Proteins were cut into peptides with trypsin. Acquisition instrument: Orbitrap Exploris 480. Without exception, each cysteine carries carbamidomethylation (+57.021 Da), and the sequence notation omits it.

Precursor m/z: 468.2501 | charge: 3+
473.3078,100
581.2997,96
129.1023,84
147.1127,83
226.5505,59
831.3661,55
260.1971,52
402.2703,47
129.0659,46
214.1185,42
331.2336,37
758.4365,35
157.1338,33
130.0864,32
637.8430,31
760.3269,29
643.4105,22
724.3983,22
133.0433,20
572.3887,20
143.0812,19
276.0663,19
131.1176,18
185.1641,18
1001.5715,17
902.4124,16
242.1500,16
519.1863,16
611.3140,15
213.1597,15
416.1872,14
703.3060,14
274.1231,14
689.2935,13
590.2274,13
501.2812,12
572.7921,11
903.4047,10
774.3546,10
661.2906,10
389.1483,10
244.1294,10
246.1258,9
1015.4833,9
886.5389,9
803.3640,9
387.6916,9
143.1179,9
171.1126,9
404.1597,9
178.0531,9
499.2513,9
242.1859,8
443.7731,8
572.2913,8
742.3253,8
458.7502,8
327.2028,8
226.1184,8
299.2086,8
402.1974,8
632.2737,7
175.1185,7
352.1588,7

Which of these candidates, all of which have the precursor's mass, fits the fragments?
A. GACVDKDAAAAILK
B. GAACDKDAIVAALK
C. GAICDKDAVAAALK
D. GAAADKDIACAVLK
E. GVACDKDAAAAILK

The answer is C.

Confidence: almost certain, 99%
Matched peaks:
ion	m/z
b2+	129.0659
y1-H2O+	129.1023
y1-NH3+	130.0864
imm. C(cam)	133.0433
internal AA	143.0812
internal AV-CO	143.1179
y1+	147.1127
internal AV	171.1126
internal AAA	214.1185
b3+	242.1500
y2-H2O+	242.1859
internal DK	244.1294
internal IC-CO	246.1258
y2+	260.1971
internal IC	274.1231
internal CD	276.0663
internal AAAL	327.2028
y3+	331.2336
internal ICD	389.1483
y4+	402.2703
internal CDK	404.1597
b8++	416.1872
y9++	443.7731
y5+	473.3078
y10++	501.2812
internal CDKD	519.1863
y11-H2O++	572.2913
y11-NH3++	572.7921
y11++	581.2997
y12++	637.8430
y7+	643.4105
b7-H2O+	742.3253
y8+	758.4365
b7+	760.3269
b8+	831.3661
y9+	886.5389
y10+	1001.5715